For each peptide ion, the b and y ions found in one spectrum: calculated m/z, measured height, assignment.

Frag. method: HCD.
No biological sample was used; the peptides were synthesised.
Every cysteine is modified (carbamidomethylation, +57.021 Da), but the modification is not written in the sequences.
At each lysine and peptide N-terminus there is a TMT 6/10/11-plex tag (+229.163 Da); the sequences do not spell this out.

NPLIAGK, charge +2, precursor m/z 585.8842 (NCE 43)
344.21 100 b1
376.28 17 y1
433.30 41 y2
441.27 22 b2
504.33 66 y3
554.35 42 b3
617.42 35 y4
667.43 21 b4
730.50 9 y5
738.47 9 b5
795.49 2 b6
827.56 43 y6

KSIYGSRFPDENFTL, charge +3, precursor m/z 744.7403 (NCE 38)
132.10 36 y1
233.15 76 y2
294.22 22 b1^2
337.73 45 b2^2
394.28 49 b3^2
475.81 21 b4^2
504.32 12 b5^2
547.83 15 b6^2
587.43 19 b1
625.88 39 b7^2
674.46 6 b2
699.42 7 b8^2
787.54 6 b3
805.46 85 b10^2
869.98 33 b11^2
927.00 100 b12^2
1000.54 12 b13^2
1282.61 4 y11
1445.67 4 y12

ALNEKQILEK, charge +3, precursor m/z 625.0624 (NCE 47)
301.21 100 b1
376.28 70 y1
414.29 41 b2
505.32 35 y2
507.82 20 b5^2
528.33 36 b3
571.85 34 b6^2
608.91 3 y6^2
618.40 37 y3
628.39 11 b7^2
657.38 30 b4
673.43 2 y7^2
684.93 4 b8^2
730.45 3 y8^2
731.49 17 y4
786.99 2 y9^2
859.55 18 y5
1014.63 3 b5
1142.69 3 b6

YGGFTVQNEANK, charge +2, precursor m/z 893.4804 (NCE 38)
376.28 100 y1
393.23 56 b1
450.26 22 b2
490.32 51 y2
507.28 38 b3
561.36 49 y3
654.34 50 b4
690.40 23 y4
755.39 63 b5
804.44 48 y5
854.46 54 b6
932.50 38 y6
982.52 36 b7
1031.57 24 y7
1096.56 21 b8
1225.61 19 b9
1393.73 17 y11

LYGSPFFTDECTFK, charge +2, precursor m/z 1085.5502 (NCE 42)
343.25 100 b1
376.28 65 y1
506.32 45 b2
523.34 25 y2
563.34 48 b3
624.39 17 y3
650.37 40 b4
784.42 13 y4
894.49 11 b6
913.47 11 y5
1028.49 5 y6
1041.56 2 b7
1129.54 5 y7
1257.64 3 b9
1276.61 2 y8
1520.73 2 y10

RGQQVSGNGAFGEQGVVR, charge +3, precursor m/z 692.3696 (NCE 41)
175.12 77 y1
193.64 7 b1^2
274.19 11 y2
286.18 24 b3^2
350.21 69 b4^2
399.74 25 b5^2
430.28 31 y4
443.26 19 b6^2
471.77 23 b7^2
528.79 68 b8^2
557.30 90 b9^2
558.34 60 y5
571.35 21 b3
592.82 41 b10^2
666.35 11 b11^2
687.38 27 y6
694.87 11 b12^2
699.41 22 b4
744.40 100 y7
759.39 24 b13^2
798.48 9 b5
823.42 6 b14^2
851.93 13 b15^2
891.47 74 y8
962.51 16 y9
1019.53 26 y10
1056.57 7 b8
1113.60 9 b9
1184.63 6 b10
1190.59 12 y12
1277.62 14 y13